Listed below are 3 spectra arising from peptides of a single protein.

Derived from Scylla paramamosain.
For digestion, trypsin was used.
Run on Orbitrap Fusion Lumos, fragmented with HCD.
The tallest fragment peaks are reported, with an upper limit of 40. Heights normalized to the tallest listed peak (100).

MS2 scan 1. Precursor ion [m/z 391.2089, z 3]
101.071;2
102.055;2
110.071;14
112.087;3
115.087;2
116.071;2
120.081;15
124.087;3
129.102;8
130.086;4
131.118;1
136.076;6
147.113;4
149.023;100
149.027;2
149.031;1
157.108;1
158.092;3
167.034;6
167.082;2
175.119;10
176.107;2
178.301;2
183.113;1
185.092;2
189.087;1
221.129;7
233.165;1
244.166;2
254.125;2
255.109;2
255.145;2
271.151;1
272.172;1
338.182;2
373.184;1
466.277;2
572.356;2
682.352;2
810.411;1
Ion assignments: 147.113 (y1) | 466.277 (y3) | 682.352 (y5) | 810.411 (y6) | 129.102 (y1-18) | 130.086 (y1-17) | 221.129 (a2) | 101.071 (imm(Q)) | 112.087 (imm(R-17)) | 120.081 (imm(F)) | 136.076 (imm(Y))
Best match: TFIQTDRYK
Estimated confidence: 99%

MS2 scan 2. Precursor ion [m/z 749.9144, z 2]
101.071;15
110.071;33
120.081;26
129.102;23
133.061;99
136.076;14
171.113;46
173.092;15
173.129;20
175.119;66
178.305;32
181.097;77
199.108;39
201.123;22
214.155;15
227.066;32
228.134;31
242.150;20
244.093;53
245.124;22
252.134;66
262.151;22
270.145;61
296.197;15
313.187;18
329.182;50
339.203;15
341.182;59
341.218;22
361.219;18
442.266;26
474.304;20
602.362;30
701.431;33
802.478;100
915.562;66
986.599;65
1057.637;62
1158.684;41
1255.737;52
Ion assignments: 175.119 (y1) | 262.151 (y2) | 361.219 (y3) | 474.304 (y4) | 602.362 (y5) | 701.431 (y6) | 802.478 (y7) | 915.562 (y8) | 986.599 (y9) | 1057.637 (y10) | 1158.684 (y11) | 1255.737 (y12) | 244.093 (b2) | 245.124 (y2-17) | 227.066 (b2-17) | 171.113 (internal-PT-28) | 173.092 (internal-TA) | 173.129 (internal-TV-28) | 181.097 (internal-PT-18) | 199.108 (internal-PT) | 201.123 (internal-TV) | 214.155 (internal-QI-28) | 228.134 (internal-VQ) | 242.150 (internal-QI) | 252.134 (internal-PTA-18) | 270.145 (internal-PTA) | 329.182 (internal-TVQ) | 341.182 (internal-PTAA) | 341.218 (internal-VQI) | 442.266 (internal-ITVQ) | 101.071 (imm(Q))
Best match: DQPTAAITVQIVSR
Estimated confidence: 99%

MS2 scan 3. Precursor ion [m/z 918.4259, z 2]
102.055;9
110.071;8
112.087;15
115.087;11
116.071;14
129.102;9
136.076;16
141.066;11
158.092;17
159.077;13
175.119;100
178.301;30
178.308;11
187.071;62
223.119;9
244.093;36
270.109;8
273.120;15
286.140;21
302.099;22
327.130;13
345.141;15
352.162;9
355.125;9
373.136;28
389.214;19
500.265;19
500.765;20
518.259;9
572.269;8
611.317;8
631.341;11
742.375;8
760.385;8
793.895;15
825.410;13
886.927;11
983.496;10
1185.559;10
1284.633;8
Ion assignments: 175.119 (y1) | 389.214 (y3) | 518.259 (y4) | 631.341 (y5) | 760.385 (y6) | 187.071 (b2) | 244.093 (b3) | 373.136 (b4) | 158.092 (y1-17) | 273.120 (y2-17) | 742.375 (y6-18) | 355.125 (b4-18) | 159.077 (a2) | 345.141 (a4) | 286.140 (internal-GEV) | 302.099 (internal-DGE) | 102.055 (imm(E)) | 112.087 (imm(R-17))
Best match: ADGEVVSDM[+15.9949]RELEVDR
Estimated confidence: 99%

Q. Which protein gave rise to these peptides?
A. Alpha-2-macroglobulin (a2m, S6DEP8).

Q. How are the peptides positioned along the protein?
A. TFIQTDRYK (132-140), DQPTAAITVQIVSR (467-480), ADGEVVSDMRELEVDR (544-559).

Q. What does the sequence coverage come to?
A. Covered: 39 of 1495 residues = 3%.